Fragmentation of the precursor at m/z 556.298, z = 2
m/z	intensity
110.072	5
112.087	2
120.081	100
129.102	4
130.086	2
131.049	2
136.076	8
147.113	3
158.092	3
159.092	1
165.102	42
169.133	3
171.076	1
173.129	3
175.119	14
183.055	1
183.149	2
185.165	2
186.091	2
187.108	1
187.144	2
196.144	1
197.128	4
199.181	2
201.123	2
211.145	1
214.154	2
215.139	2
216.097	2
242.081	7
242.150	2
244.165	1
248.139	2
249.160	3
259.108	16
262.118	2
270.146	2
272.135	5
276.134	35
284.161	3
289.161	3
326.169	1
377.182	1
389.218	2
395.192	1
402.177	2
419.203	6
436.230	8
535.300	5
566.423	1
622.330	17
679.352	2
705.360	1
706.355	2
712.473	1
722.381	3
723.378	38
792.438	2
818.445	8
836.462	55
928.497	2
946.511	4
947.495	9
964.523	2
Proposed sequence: FQLTSVFNR
Conf.: 0.99
Also possible: none close
Modified residues: none | Intensity explained: 74% | Cleavages seen: 8 of 8 | Stretches of unproven order: none
What each peak is:
- immonium F, 120.081
- y7, 836.462
- y6, 723.378
- b2, 276.134
- y5, 622.330
- b2-NH3, 259.108
- y1, 175.119
- y8-NH3, 947.495
- y3, 436.230
- y7-H2O, 818.445
- y3-NH3, 419.203
- y4, 535.300
- y2-NH3, 272.135
- y8-H2O, 946.511
- int LT-H2O, 197.128
- y1-NH3, 158.092
- y2, 289.161
- int LT, 215.139
- y6-NH3, 706.355
- a2, 248.139
- b3, 389.218
- y8, 964.523
- int LT-CO, 187.144
- int QL-CO, 214.154
- int FN, 262.118
- int QL, 242.150
- immonium R-NH3, 112.087
- int SV, 187.108

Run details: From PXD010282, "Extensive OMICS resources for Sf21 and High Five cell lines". The study covers Spodoptera frugiperda and Trichoplusia ni. Sample conditions: strain: Sf21; material: cells; extract: tryptic peptides, high pH reversed-phase prefractionated; method: MaxQuant Andromeda peak list, HCD FTMS. Proteins were subjected to digestion with trypsin. Fragment peaks have been charge-reduced to 1+ wherever their charge could be determined.